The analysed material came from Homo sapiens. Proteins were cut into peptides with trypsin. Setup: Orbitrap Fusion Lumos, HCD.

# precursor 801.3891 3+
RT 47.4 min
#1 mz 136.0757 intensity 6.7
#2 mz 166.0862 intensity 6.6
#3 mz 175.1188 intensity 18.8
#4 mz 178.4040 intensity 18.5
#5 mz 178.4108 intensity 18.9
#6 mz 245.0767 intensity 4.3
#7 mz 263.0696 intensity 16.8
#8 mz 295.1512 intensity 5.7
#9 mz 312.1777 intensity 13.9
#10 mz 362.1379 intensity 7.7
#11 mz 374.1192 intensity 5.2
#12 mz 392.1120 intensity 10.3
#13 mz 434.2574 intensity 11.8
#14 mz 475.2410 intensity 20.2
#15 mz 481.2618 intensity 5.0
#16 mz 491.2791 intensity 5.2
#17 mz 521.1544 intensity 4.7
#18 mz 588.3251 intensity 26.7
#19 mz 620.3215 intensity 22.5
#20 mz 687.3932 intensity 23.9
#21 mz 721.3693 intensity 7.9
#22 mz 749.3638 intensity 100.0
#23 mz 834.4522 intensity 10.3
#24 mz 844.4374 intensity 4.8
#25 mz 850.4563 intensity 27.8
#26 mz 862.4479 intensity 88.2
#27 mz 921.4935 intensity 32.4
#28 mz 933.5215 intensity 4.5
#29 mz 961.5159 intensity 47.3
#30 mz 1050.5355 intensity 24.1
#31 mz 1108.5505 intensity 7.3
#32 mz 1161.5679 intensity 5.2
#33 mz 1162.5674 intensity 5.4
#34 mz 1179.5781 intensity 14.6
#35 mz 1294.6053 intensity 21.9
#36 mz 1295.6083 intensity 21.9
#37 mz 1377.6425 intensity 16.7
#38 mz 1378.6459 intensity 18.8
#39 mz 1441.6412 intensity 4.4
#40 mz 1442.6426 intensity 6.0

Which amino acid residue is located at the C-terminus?
R (arginine).

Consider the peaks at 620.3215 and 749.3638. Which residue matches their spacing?
Delta = 129.0423; match: glutamate (E) (residue mass 129.0426).

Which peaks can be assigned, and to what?
y1 +R	175.1188
y2 +H	312.1777
y3 +Y	475.2410
y4 +L	588.3251
y5 +V	687.3932
y6 +Y	850.4563
y7 +A	921.4935
y8 +E	1050.5355
y9 +E	1179.5781
y10 +D	1294.6053
y11 +M[Oxidation]	1441.6412
b1 +[TMTpro]-E	434.2574
b2 +G	491.2791
b3 +E	620.3215
b4 +E	749.3638
b5 +L	862.4479
b6 +V	961.5159
b7 +M[Oxidation]	1108.5505
y2-NH3	295.1512
y9-H2O	1161.5679
y11-CH4SO	1377.6425
b5-H2O	844.4374
a4	721.3693
a5	834.4522
a6	933.5215
DE internal	245.0767
M[Oxidation]D internal	263.0696
VM[Oxidation]D internal	362.1379
DEE internal	374.1192
M[Oxidation]DE internal	392.1120
M[Oxidation]DEE internal	521.1544
imm(Y)	136.0757
y9-H2O 13C	1162.5674
y10 13C	1295.6083
y11-CH4SO 13C	1378.6459
y11 13C	1442.6426

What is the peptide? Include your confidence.
[TMTpro]-EGEELVM[Oxidation]DEEAYVLYHR
Posterior probability: 99%
Other contenders: n/a

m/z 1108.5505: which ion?
The peak at m/z 1108.5505 belongs to b7, i.e. the first 7 residues (EGEELVM), charge 1+.

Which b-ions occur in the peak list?
b1, b2, b3, b4, b5, b6 and b7.

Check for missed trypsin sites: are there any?
The peptide contains none.

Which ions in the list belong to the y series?
y1, y2, y3, y4, y5, y6, y7, y8, y9, y10 and y11.